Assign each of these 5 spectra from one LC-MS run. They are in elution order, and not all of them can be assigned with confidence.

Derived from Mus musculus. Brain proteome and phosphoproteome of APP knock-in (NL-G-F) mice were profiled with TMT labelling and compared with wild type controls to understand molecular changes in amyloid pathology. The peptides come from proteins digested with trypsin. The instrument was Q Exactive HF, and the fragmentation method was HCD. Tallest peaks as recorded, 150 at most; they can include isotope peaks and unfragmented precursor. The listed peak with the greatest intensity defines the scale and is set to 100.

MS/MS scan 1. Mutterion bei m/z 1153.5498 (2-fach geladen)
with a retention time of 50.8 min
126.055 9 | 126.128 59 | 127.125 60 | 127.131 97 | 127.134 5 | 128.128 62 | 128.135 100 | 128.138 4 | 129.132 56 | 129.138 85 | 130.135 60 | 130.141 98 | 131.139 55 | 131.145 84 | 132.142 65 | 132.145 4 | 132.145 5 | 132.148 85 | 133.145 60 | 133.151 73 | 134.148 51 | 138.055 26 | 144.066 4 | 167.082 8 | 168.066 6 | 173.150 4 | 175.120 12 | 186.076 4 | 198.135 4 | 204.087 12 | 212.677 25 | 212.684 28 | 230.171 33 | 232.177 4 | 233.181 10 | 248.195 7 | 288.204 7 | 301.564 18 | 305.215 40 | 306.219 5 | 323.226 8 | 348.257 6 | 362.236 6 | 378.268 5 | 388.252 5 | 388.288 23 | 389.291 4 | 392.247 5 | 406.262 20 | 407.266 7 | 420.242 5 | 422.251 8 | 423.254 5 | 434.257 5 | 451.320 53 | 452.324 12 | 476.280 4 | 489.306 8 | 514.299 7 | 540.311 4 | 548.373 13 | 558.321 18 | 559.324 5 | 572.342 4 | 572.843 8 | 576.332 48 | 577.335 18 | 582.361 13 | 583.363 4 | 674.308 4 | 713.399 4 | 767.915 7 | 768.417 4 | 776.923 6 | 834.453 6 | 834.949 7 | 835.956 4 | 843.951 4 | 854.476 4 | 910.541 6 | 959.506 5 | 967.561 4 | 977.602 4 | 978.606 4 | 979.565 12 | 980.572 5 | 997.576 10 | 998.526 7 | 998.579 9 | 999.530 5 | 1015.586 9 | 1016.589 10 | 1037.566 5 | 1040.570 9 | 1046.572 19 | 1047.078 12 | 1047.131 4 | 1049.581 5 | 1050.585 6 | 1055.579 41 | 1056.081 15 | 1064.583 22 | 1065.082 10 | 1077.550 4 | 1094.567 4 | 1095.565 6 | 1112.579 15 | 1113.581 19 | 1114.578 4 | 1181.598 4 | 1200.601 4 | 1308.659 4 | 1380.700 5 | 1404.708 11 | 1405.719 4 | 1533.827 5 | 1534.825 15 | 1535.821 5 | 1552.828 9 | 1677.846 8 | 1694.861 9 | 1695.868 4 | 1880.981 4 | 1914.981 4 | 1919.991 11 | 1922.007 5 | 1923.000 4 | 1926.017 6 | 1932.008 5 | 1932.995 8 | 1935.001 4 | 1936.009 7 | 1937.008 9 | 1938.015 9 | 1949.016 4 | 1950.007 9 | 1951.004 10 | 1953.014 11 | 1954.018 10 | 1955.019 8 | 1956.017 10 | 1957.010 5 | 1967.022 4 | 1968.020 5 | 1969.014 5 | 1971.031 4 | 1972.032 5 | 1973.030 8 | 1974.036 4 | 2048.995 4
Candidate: [TMTpro]-TST[Phospho]PVRS[Phospho]PGGSTMMK[TMTpro] via the M+1 peak
Estimated probability: 45%
Other candidates: [TMTpro]-TST[Phospho]PVRSPGGST[Phospho]MMK[TMTpro] via the M+1 peak, 15%; [TMTpro]-TST[Phospho]PVRSPGGS[Phospho]TMMK[TMTpro] via the M+1 peak, 10%; [TMTpro]-TS[Phospho]TPVRS[Phospho]PGGSTMMK[TMTpro] via the M+1 peak, 5%
Peak labels (first sequence): 126.13 [tag reporter], 127.13 [tag reporter], 127.13 [tag reporter], 127.13 [tag reporter], 128.13 [tag reporter], 128.14 [tag reporter], 128.14 [tag reporter], 129.13 [tag reporter], 129.14 [tag reporter], 130.14 [tag reporter], 130.14 [tag reporter], 131.14 [tag reporter], 131.15 [tag reporter], 132.14 [tag reporter], 132.15 [tag reporter], 132.15 [tag reporter], 132.15 [tag reporter], 133.15 [tag reporter], 133.15 [tag reporter], 134.15 [tag reporter], 305.22 [whole tag], 306.22 [whole tag 13C], 378.27 [a1], 406.26 [b1], 407.27 [b1 13C], 451.32 [y1], 452.32 [y1 13C], 576.33 [b3-H3PO4], 577.34 [b3-H3PO4 13C], 582.36 [y2], 583.36 [y2 13C], 674.31 [b3], 713.40 [y3], 1094.57 [y8-H2O], 1095.57 [y8-H2O 13C], 1112.58 [y8], 1113.58 [y8 13C], 1114.58 [y8 13C2], 1181.60 [y9-H3PO4], 1533.83 [y12-H3PO4], 1534.83 [y12-H3PO4 13C], 1535.82 [y12-H3PO4 13C2]

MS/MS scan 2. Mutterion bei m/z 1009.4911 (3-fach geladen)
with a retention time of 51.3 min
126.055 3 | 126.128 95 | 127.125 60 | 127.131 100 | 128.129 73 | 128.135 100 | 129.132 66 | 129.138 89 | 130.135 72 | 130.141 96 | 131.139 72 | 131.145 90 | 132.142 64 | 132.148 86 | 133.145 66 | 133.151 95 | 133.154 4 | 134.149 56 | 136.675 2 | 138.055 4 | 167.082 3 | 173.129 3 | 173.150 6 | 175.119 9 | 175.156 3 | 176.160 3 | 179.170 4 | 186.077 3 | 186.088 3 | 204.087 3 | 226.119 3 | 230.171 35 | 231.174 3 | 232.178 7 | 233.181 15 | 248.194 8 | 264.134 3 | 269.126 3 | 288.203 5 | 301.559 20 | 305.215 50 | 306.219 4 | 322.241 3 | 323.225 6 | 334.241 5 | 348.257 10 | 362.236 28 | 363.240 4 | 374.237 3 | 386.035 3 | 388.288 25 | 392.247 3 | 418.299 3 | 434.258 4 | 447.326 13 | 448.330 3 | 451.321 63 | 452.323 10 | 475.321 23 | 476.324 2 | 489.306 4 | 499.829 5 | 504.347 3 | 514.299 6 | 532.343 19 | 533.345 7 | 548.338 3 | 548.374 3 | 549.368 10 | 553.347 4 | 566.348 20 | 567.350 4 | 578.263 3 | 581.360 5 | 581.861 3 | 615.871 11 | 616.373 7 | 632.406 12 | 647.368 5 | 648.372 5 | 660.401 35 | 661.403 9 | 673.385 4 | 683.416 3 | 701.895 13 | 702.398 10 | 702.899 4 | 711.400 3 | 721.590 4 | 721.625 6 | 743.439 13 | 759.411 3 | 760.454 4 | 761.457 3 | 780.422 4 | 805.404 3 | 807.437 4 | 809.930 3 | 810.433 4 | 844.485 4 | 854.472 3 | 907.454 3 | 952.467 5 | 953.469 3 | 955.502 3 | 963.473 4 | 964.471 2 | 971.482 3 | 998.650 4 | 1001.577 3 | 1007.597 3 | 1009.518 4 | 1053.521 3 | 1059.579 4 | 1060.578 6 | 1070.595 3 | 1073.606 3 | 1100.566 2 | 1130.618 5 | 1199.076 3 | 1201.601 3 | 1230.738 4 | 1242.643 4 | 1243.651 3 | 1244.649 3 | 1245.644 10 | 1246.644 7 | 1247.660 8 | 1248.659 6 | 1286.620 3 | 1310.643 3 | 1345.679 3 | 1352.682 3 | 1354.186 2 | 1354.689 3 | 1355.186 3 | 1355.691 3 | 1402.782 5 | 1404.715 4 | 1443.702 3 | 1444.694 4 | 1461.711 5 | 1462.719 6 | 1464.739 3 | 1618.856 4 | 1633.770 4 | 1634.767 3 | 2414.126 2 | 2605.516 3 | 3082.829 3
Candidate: [TMTpro]-GLGQM[Oxidation]TTNADTDGDS[Phospho]YK[TMTpro]DK[TMTpro] via the M+1 peak
Estimated probability: 95%
Bond coverage: 9 of 18; Species: Mus musculus
Peak labels: 126.13 [tag reporter], 127.13 [tag reporter], 127.13 [tag reporter], 128.13 [tag reporter], 128.14 [tag reporter], 129.13 [tag reporter], 129.14 [tag reporter], 130.14 [tag reporter], 130.14 [tag reporter], 131.14 [tag reporter], 131.15 [tag reporter], 132.14 [tag reporter], 132.15 [tag reporter], 133.15 [tag reporter], 133.15 [tag reporter], 133.15 [tag reporter], 134.15 [tag reporter], 305.22 [whole tag], 306.22 [whole tag 13C], 334.24 [a1], 362.24 [b1], 363.24 [b1 13C], 447.33 [a2], 448.33 [a2 13C], 451.32 [y1], 452.32 [y1 13C], 475.32 [b2], 476.32 [b2 13C], 499.83 [y3^2], 504.35 [a3], 532.34 [b3], 533.35 [b3 13C], 548.34 [y2-H2O], 566.35 [y2], 567.35 [y2 13C], 581.36 [y4^2], 581.86 [y4^2 13C], 615.87 [y5-H3PO4^2], 616.37 [y5-H3PO4^2 13C], 632.41 [a4], 660.40 [b4], 661.40 [b4 13C], 673.39 [y6-H3PO4^2], 701.90 [y7-H3PO4^2], 702.40 [y7-H3PO4^2 13C], 702.90 [y7-H3PO4^2 13C2], 711.40 [internal YK[TMTpro]D], 743.44 [b5-CH4SO], 759.41 [y8-H3PO4^2], 807.44 [b5], 809.93 [y9-H3PO4^2], 810.43 [y9-H3PO4^2 13C], 844.49 [b6-CH4SO], 998.65 [y3], 1059.58 [b8-CH4SO], 1060.58 [b8-CH4SO 13C], 1130.62 [b9-CH4SO], 1230.74 [y5-H3PO4], 1245.64 [b10-CH4SO], 1246.64 [b10-CH4SO 13C], 1402.78 [y7-H3PO4], 1461.71 [b12-CH4SO], 1462.72 [b12-CH4SO 13C], 1618.86 [y9-H3PO4], 1633.77 [b14-CH4SO], 1634.77 [b14-CH4SO 13C]

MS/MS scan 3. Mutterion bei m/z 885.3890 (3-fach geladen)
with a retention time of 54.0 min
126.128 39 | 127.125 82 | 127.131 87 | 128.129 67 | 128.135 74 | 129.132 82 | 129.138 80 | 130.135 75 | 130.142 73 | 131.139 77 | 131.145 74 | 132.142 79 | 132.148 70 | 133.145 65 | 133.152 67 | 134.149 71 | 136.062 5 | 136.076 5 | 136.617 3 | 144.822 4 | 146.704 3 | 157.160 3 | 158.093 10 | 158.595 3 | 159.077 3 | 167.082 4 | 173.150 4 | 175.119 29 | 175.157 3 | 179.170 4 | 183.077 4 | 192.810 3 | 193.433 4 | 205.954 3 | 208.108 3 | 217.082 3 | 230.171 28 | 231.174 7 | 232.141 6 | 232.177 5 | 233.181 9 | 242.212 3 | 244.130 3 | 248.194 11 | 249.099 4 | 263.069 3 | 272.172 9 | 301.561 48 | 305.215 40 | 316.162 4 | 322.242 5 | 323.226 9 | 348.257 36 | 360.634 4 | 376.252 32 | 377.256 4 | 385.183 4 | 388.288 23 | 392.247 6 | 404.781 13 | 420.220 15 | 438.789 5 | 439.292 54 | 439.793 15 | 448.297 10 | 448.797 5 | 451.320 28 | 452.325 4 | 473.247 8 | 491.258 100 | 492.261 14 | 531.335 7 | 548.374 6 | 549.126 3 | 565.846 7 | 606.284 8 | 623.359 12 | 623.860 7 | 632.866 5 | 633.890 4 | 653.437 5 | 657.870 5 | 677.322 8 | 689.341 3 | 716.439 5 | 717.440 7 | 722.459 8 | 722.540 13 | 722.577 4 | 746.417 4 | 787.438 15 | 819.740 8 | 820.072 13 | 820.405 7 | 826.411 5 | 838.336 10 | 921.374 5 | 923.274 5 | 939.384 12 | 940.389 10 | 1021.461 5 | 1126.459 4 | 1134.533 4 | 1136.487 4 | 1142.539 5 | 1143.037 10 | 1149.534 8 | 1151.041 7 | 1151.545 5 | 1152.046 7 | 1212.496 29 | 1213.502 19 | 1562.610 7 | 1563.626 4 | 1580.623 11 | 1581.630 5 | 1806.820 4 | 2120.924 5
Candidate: [+304.2071]-AK[+304.2071]S[+79.9663]PSS[+79.9663]DSWTC[+58.0055]ADASTGR via the M+1 peak
Estimated probability: 80%
Other candidates: [+304.2071]-AK[+304.2071]S[+79.9663]PS[+79.9663]SDSWTC[+58.0055]ADASTGR via the M+1 peak, 5%
Species: Mus musculus
Peak labels (first sequence): 126.13 [tag reporter], 127.13 [tag reporter], 127.13 [tag reporter], 128.13 [tag reporter], 128.14 [tag reporter], 129.13 [tag reporter], 129.14 [tag reporter], 130.14 [tag reporter], 130.14 [tag reporter], 131.14 [tag reporter], 131.15 [tag reporter], 132.14 [tag reporter], 132.15 [tag reporter], 133.15 [tag reporter], 133.15 [tag reporter], 134.15 [tag reporter], 158.09 [y1-NH3], 159.08 [internal AS], 175.12 [y1], 232.14 [y2], 263.07 [internal TC[+58.0055]], 305.22 [whole tag], 316.16 [y3-NH3], 348.26 [a1], 376.25 [b1], 377.26 [b1 13C], 404.78 [b2^2], 420.22 [y4], 439.29 [b3-H3PO4^2], 439.79 [b3-H3PO4^2 13C], 473.25 [y5-H2O], 491.26 [y5], 492.26 [y5 13C], 531.34 [b5-H3PO4^2], 606.28 [y6], 677.32 [y7], 838.34 [y8], 921.37 [y9-H2O], 939.38 [y9], 940.39 [y9 13C], 1212.50 [y11], 1213.50 [y11 13C], 1580.62 [y15-H3PO4], 1581.63 [y15-H3PO4 13C]

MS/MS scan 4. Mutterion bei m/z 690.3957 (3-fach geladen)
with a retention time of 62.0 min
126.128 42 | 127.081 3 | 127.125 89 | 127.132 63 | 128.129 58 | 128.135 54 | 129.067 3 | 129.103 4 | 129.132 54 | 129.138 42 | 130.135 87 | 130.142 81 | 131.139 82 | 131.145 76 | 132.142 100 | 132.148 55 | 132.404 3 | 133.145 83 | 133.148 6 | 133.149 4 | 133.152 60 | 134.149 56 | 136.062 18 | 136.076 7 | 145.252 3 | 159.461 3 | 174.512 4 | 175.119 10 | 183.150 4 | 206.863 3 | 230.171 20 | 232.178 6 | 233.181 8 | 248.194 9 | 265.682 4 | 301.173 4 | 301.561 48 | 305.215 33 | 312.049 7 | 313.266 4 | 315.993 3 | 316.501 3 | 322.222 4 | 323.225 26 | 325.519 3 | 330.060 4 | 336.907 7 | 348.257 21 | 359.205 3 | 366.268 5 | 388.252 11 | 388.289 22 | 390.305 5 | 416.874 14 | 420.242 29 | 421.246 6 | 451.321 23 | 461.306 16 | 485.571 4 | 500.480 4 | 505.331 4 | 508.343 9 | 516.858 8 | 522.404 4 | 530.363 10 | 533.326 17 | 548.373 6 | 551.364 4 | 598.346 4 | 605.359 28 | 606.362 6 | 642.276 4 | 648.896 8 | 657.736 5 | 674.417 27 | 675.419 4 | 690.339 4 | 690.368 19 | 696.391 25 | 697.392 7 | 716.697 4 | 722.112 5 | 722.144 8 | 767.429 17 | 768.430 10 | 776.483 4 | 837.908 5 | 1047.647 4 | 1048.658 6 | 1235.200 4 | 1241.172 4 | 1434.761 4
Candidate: [TMTpro]-DLYAPK[TMTpro]PS[Phospho]GK[TMTpro] via the M+1 peak
Estimated probability: 99%
Bond coverage: 7 of 9; Species: Mus musculus
Peak labels: 126.13 [tag reporter], 127.13 [tag reporter], 127.13 [tag reporter], 128.13 [tag reporter], 128.14 [tag reporter], 129.13 [tag reporter], 129.14 [tag reporter], 130.14 [tag reporter], 130.14 [tag reporter], 131.14 [tag reporter], 131.15 [tag reporter], 132.14 [tag reporter], 132.15 [tag reporter], 133.15 [tag reporter], 133.15 [tag reporter], 133.15 [tag reporter], 133.15 [tag reporter], 134.15 [tag reporter], 136.08 [Y immonium], 305.22 [whole tag], 420.24 [b1], 421.25 [b1 13C], 451.32 [y1], 505.33 [a2], 508.34 [y2], 533.33 [b2], 648.90 [b6^2], 674.42 [y4-H3PO4], 675.42 [y4-H3PO4 13C], 696.39 [b3], 697.39 [b3 13C], 767.43 [b4], 768.43 [b4 13C]

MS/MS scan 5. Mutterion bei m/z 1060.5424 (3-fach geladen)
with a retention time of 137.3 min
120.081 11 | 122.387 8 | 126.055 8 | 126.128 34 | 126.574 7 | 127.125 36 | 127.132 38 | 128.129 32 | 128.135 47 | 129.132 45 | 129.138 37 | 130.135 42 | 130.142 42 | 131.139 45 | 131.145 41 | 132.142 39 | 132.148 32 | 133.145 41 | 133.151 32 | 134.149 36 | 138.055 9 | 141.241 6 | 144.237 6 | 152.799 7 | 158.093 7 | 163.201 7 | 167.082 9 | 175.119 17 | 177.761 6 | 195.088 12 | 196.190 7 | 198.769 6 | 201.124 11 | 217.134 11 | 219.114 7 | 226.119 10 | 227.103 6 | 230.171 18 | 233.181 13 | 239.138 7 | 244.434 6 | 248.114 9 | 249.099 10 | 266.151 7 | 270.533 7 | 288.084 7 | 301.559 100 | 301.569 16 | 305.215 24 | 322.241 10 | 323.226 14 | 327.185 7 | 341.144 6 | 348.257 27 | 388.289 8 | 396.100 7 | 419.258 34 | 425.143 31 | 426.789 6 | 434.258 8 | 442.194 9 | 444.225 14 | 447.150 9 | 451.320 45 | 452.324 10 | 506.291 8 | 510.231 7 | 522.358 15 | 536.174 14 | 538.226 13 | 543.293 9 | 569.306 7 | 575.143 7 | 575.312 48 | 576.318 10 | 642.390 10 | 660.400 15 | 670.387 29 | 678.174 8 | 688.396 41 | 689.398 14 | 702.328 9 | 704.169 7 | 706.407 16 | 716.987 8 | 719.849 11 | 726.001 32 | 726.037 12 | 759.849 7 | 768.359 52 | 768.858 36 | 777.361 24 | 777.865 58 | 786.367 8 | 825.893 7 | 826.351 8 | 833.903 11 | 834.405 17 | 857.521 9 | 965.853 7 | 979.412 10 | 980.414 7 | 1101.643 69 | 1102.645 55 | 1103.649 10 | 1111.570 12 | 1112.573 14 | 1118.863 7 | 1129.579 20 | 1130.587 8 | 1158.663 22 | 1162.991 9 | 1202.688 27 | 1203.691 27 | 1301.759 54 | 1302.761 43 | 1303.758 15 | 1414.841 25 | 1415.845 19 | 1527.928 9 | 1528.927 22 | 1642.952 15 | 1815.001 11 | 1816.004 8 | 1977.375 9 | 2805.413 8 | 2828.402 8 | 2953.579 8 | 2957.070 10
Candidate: [TMTpro]-NSS[Phospho]LPSEQHGDDLIVTPFAQVLASLR via the M+1 peak
Estimated probability: 60%
Other candidates: [TMTpro]-NSSLPS[Phospho]EQHGDDLIVTPFAQVLASLR via the M+1 peak, 30%; [TMTpro]-NS[Phospho]SLPSEQHGDDLIVTPFAQVLASLR via the M+1 peak, 5%
Species: Mus musculus
Peak labels (first sequence): 120.08 [F immonium], 126.13 [tag reporter], 127.13 [tag reporter], 127.13 [tag reporter], 128.13 [tag reporter], 128.14 [tag reporter], 129.13 [tag reporter], 129.14 [tag reporter], 130.14 [tag reporter], 130.14 [tag reporter], 131.14 [tag reporter], 131.15 [tag reporter], 132.14 [tag reporter], 132.15 [tag reporter], 133.15 [tag reporter], 133.15 [tag reporter], 134.15 [tag reporter], 158.09 [y1-NH3], 175.12 [y1], 288.08 [internal GDD], 305.22 [whole tag], 419.26 [b1], 425.14 [internal HGDD], 442.19 [internal PSEQ], 444.23 [internal PFAQ], 506.29 [b2], 543.29 [internal PFAQV], 575.31 [b3-H3PO4], 576.32 [b3-H3PO4 13C], 688.40 [b4-H3PO4], 689.40 [b4-H3PO4 13C], 719.85 [b11-H3PO4^2], 768.36 [b4-H2O], 777.36 [b12-H3PO4^2], 777.87 [b12-H3PO4^2 13C], 786.37 [b4], 826.35 [b12^2], 833.90 [b13-H3PO4^2], 834.41 [b13-H3PO4^2 13C], 857.52 [y8], 1101.64 [y10], 1102.65 [y10 13C], 1103.65 [y10 13C2], 1112.57 [b18-H3PO4^2], 1129.58 [b8-H3PO4], 1130.59 [b8-H3PO4 13C], 1202.69 [y11], 1203.69 [y11 13C], 1301.76 [y12], 1302.76 [y12 13C], 1303.76 [y12 13C2], 1414.84 [y13], 1415.85 [y13 13C], 1527.93 [y14], 1528.93 [y14 13C], 1642.95 [y15], 1815.00 [y17], 1816.00 [y17 13C]